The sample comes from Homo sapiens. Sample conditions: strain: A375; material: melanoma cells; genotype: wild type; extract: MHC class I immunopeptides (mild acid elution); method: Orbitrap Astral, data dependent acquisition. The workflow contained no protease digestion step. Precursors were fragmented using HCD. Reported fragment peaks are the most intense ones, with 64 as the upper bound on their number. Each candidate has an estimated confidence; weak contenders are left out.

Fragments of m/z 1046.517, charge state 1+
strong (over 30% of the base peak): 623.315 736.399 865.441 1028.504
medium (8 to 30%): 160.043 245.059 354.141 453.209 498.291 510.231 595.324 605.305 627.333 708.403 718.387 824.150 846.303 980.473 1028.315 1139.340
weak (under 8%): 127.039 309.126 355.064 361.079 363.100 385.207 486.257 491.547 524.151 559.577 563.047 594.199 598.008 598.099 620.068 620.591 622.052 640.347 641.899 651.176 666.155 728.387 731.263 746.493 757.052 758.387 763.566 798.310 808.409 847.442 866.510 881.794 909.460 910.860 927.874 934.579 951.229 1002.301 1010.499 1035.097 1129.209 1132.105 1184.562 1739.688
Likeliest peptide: HTDVGLLEY
Confidence: 0.99
Modifications: none; Calculated mass: 1045.5080 Da; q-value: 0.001; Source protein: Nuclear receptor corepressor 2 (NCOR2, Q9Y618); Residues: 34-42; Measured neutral mass: 1045.510 Da; Residues the ladder does not order: none
What each peak is:
808.409	y7
909.460	y8 +T
354.141	b3 +HTD
453.209	b4 +V
510.231	b5 +G
623.315	b6 +L
736.399	b7 +L
865.441	b8 +E
605.305	b6-H2O
718.387	b7-H2O
595.324	a6
708.403	a7
1028.504	prec-H2O
385.207	int DVGL